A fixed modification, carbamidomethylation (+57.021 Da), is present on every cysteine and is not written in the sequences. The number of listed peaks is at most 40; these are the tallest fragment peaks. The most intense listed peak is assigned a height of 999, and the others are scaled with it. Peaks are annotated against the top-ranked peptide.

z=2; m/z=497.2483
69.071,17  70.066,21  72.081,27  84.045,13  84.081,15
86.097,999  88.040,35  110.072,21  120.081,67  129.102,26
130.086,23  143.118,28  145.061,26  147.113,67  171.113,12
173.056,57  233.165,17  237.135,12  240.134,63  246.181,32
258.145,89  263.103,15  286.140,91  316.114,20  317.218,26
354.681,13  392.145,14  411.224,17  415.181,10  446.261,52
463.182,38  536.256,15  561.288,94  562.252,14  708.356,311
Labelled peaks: 147.113 = y1 +K; 246.181 = y2 +V; 317.218 = y3 +A; 446.261 = y4 +E; 561.288 = y5 +D; 708.356 = y6 +F; 354.681 = y6^2; 411.224 = y7^2 +I; 173.056 = b2 +DG; 286.140 = b3 +I; 129.102 = y1-18; 130.086 = y1-17; 88.040 = a1; 145.061 = a2; 258.145 = a3; 143.118 = GI-28 internal; 171.113 = GI internal; 263.103 = FD internal; 316.114 = DEA internal; 392.145 = FDE internal; 415.181 = DEAV internal; 463.182 = FDEA internal; 72.081 = immonium V; 84.045 = immonium E-18; 84.081 = immonium K-17; 86.097 = immonium L/I; 120.081 = immonium F
Peptide call: DGIFDEAVK
ID confidence: high, 99%
Could also be: n/a
PTMs: none | Theoretical neutral mass: 992.4815 Da | Precursor mass error: +0.6 ppm | Backbone bonds with an ion: 7 of 8 | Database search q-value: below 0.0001 | Source protein: D-lactaldehyde dehydrogenase (CNAG_02182, J9VN11) | Organism: Cryptococcus neoformans | Stretches of unproven order: D1-G2

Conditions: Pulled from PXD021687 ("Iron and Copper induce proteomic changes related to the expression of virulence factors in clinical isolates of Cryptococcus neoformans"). Species: Cryptococcus neoformans VNI. The protein sample was treated with trypsin for digestion. Instrument: Q Exactive HF.